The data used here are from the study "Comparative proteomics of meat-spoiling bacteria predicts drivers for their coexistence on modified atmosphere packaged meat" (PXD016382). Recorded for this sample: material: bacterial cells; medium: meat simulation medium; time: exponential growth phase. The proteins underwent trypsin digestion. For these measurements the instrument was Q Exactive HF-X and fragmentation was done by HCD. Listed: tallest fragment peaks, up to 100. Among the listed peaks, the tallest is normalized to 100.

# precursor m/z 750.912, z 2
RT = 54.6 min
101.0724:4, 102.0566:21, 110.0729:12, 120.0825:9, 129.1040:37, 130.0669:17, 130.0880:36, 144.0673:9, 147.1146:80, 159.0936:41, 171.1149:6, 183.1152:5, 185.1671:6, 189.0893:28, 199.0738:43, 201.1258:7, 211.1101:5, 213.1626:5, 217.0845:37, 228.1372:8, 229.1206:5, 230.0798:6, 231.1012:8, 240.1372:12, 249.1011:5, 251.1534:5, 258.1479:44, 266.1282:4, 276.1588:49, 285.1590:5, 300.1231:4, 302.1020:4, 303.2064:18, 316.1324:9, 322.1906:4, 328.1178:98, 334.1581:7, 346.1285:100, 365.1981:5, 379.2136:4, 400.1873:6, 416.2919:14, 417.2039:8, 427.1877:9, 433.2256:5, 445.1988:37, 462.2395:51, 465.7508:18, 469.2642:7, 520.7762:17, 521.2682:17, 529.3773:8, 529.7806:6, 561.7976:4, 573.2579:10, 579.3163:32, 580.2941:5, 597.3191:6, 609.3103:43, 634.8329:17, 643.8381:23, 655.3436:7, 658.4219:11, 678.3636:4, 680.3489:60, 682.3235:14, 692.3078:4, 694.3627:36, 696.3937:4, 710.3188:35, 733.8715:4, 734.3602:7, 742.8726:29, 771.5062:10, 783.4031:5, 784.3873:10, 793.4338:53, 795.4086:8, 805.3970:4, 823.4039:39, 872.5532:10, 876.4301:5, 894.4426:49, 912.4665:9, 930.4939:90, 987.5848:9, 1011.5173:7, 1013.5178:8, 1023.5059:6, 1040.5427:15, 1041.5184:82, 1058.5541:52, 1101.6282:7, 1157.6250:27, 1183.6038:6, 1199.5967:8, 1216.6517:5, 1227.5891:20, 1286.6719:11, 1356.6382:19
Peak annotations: 147.11 y_1 +K; 303.21 y_3 +GV; 416.29 y_4 +L; 529.38 y_5 +I; 658.42 y_6 +E; 771.51 y_7 +L; 872.55 y_8 +T; 987.58 y_9 +D; 1101.63 y_10 +N; 1216.65 y_11 +D; 694.36 y_13++ +GN; 171.11 b_2 +LG; 285.16 b_3 +N; 400.19 b_4 +D; 129.10 y_1-H2O; 130.09 y_1-NH3; 102.06 imm(E)
Best candidate: LGNDNDTLEILGVK, probable, 90%
Theoretical neutral mass: 1499.7831 Da
Backbone bonds with an ion: 12 of 13
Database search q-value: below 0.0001
Taxon: Leuconostoc gelidum
Neutral mass: 1499.809 Da
Residues whose order the peaks leave open: G12-V13